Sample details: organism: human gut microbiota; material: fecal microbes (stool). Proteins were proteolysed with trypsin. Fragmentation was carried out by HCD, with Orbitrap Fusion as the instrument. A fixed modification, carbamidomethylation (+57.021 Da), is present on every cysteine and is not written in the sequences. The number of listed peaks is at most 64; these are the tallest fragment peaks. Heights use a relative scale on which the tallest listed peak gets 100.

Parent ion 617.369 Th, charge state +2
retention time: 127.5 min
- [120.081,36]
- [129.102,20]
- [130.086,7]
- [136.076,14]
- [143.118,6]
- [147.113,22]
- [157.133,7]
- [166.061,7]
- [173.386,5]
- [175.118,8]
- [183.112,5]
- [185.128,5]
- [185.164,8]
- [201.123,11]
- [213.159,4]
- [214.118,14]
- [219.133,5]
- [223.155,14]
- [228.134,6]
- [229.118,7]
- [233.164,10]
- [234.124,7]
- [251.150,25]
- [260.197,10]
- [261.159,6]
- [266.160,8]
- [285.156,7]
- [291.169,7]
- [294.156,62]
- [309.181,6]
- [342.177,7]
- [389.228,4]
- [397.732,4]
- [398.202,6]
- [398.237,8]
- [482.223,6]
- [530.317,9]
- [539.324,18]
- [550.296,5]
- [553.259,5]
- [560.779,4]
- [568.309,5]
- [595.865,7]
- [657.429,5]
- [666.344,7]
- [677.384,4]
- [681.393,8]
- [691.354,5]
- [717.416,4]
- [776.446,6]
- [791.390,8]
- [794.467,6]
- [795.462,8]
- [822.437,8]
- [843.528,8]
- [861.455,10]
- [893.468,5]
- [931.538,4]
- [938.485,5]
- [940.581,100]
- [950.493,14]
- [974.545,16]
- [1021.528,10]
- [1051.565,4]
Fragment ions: 147.113 is y1, 260.197 is y2, 657.429 is y6, 843.528 is y8, 940.581 is y9, 539.324 is y10++, 294.156 is b2, 691.354 is b6, 861.455 is b8, 974.545 is b9, 130.086 is y1-NH3, 530.317 is y10-H2O++, 129.102 is a1, 266.160 is a2, 214.118 is VN internal, 228.134 is NI internal, 285.156 is NIG internal, 398.202 is PSVN internal, 398.237 is NIGI internal, 568.309 is PSVNIG internal
Peptide candidates:
- (carb)-LHPSVNIGIIK (low, 45%)
- (carb)-LHPSVNLGIIK (low, 45%)
Neutral mass: 1232.723 Da